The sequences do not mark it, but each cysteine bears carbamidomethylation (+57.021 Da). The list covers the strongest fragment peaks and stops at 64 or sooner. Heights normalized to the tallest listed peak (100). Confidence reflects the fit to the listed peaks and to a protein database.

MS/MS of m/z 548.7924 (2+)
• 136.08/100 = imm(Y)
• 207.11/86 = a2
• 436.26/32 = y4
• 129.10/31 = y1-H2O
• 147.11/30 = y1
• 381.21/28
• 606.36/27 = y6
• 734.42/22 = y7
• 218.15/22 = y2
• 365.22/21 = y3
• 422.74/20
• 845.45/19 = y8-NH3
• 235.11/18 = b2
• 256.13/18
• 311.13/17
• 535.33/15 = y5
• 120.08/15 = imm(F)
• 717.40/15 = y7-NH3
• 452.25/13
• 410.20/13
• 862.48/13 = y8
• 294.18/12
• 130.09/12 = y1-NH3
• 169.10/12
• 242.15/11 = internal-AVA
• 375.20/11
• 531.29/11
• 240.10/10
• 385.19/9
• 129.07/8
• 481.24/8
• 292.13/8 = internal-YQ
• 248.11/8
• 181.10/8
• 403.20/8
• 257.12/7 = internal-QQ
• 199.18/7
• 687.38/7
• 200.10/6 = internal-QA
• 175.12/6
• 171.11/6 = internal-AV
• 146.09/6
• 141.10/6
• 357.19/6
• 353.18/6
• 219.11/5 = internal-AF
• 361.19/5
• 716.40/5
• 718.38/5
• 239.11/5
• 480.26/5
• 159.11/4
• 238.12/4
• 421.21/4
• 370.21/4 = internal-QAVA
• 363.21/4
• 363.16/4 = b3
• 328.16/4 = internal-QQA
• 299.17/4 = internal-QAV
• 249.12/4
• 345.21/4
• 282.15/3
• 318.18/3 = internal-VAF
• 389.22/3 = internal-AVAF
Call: AYQQAVAFAK (firm, 99%)
Modified residues: none; Elemental formula: C51H77N13O14; Monoisotopic mass: 1095.5713 Da; Precursor error: -1.0 ppm; Share of listed intensity explained: 64%; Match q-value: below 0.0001; Source protein: 3-methylmercaptopropionyl-CoA dehydrogenase (Rmet_0739, Q1LQF1); Residues: 311-320; Observed mass: 1095.570 Da

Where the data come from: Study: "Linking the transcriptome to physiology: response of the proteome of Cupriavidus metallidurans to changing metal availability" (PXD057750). Species sampled: Cupriavidus metallidurans CH34. Sample details: medium: Tris-buffered mineral salt medium with sodium gluconate. The digesting enzyme was trypsin. The instrument in this experiment was Orbitrap Exploris 480; ions were fragmented by HCD.